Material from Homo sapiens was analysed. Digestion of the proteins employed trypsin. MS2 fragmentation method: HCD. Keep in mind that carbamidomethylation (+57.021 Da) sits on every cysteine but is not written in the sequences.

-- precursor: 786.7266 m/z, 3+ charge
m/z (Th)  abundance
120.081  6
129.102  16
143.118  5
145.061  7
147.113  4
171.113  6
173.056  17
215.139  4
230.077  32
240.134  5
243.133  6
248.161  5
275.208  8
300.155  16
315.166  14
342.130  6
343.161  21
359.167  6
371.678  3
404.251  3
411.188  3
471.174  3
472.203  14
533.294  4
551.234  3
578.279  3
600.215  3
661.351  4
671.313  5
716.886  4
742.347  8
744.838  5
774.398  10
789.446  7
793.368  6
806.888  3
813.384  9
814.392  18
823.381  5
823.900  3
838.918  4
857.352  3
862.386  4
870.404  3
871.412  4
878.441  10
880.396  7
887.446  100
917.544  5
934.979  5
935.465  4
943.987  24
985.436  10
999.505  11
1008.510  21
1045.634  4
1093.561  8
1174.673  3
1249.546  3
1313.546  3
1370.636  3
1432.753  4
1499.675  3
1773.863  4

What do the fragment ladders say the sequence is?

The precursor is at m/z 786.7266, its charge is 3+, and its neutral mass is 2357.158 Da.

y series (read from the C-terminus; start 19.018, water plus a proton):
y1 147.113: +128.095 = K
y2 275.208: +128.095 = K
y3 404.251: +129.043 = E
y4 533.294: +129.043 = E
y5 661.351: +128.057 = Q
y6 789.446: +128.095 = K
y7 917.544: +128.098 = K
y8 1045.634: +128.090 = K
y9 1174.673: +129.039 = E
y11 1432.753: +258.080 = perhaps E + E
Difference between MH+ and the last y ion: 925.41 = a gap (residues unknown)

b ions: N-terminus first, starting mass one proton (1.007):
b(n) 173.056: +172.049 = a gap consistent with D + G
b(n) 230.077: +57.021 = G
b(n) 343.161: +113.084 = L/I
b(n) 472.203: +129.042 = E
b(n) 1313.546: +841.343 = a gap (residues unknown)

Given the precursor mass, the b ion at 472.203 and the y ion at 1432.753 break bonds that are 454.22 apart: a gap (residues unknown)

That gives [gap 172.049]GLE[gap 454.22][gap 258.080]EKKKQEEKK; these steps do not settle the rest. Any L could be I.

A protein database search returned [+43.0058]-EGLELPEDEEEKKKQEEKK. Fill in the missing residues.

[+43.0058]-E accounts for the 172.049 gap (calc. 172.048).
LPED accounts for the 454.22 gap (calc. 454.206).
EE accounts for the 258.080 gap (calc. 258.085).
Peptide mass: 2357.160 Da (calculated).

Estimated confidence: near certain
Identified fragments: y_1-H2O = 129.102 | internal GL-CO = 143.118 | a_1 = 145.061 | y_1 = 147.113 | internal GL = 171.113 | b_1 = 173.056 | internal LE-CO = 215.139 | b_2 = 230.077 | internal LE = 243.133 | y_2 = 275.208 | internal GLE = 300.155 | a_3 = 315.166 | internal PED = 342.130 | b_3 = 343.161 | y_3 = 404.251 | internal PEDE = 471.174 | b_4 = 472.203 | y_4 = 533.294 | internal PEDEE = 600.215 | y_5 = 661.351 | y_11^2 = 716.886 | y_12^2 = 774.398 | y_6 = 789.446 | b_7-H2O = 793.368 | y_13^2 = 838.918 | y_14-H2O^2 = 878.441 | y_14^2 = 887.446 | y_7 = 917.544 | y_15-H2O^2 = 934.979 | y_15^2 = 943.987 | y_16-H2O^2 = 999.505 | y_16^2 = 1008.510 | y_8 = 1045.634 | y_18^2 = 1093.561 | y_9 = 1174.673 | b_11 = 1313.546 | y_11 = 1432.753